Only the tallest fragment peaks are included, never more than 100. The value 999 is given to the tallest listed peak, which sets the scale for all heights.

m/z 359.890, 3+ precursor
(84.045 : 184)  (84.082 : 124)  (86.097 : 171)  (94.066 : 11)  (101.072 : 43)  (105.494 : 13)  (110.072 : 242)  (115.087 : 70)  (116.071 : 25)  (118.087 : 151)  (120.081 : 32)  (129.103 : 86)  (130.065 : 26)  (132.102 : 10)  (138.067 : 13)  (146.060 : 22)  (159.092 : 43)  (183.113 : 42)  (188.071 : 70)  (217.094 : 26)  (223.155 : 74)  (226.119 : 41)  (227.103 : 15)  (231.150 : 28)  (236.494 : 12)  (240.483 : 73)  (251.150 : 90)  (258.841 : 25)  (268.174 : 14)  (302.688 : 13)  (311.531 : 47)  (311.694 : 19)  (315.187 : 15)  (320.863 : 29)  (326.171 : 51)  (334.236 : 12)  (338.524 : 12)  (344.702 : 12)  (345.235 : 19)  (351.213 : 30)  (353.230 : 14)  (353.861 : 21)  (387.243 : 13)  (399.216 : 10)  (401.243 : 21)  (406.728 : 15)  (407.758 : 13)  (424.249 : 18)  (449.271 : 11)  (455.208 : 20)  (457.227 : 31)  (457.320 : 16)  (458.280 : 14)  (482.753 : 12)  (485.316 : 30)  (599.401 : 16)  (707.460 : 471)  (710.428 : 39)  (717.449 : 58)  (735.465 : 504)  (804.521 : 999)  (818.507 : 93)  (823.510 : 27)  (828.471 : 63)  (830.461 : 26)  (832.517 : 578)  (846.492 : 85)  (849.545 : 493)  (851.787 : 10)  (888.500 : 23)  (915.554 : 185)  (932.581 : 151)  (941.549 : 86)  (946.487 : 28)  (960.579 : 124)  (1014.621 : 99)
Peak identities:
| m/z | ion |
|---|---|
| 118.087 | y1 +V |
| 251.150 | b2 +HL |
| 268.174 | b4²⁺ +KR |
| 311.694 | b5²⁺ +S |
| 735.465 | b6 +I |
| 832.517 | b7 +P |
| 960.579 | b8 +Q |
| 326.171 | y3-NH3 |
| 302.688 | b5-H2O²⁺ |
| 717.449 | b6-H2O |
| 407.758 | b7-H2O²⁺ |
| 223.155 | a2 |
| 804.521 | a7 |
| 932.581 | a8 |
| 84.045 | immonium Q-NH3 |
| 84.082 | immonium K-NH3 |
| 86.097 | immonium L/I |
| 101.072 | immonium Q |
| 110.072 | immonium H |
Top candidate: HLKRSIPQV (prob. 0.99)
Formula: C48H84N16O12; Calculated mass: 1076.6455 Da; Matched intensity: 56%; Protein: Carboxypeptidase N catalytic chain (CPN1, P15169); Protein positions: 414-422

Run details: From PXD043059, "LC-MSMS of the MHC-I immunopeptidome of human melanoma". The sample originates from Homo sapiens. Sample conditions: extract: MHC class I immunoprecipitated peptides. Peptides analyzed as is, no protease digest. Instrument: orbitrap.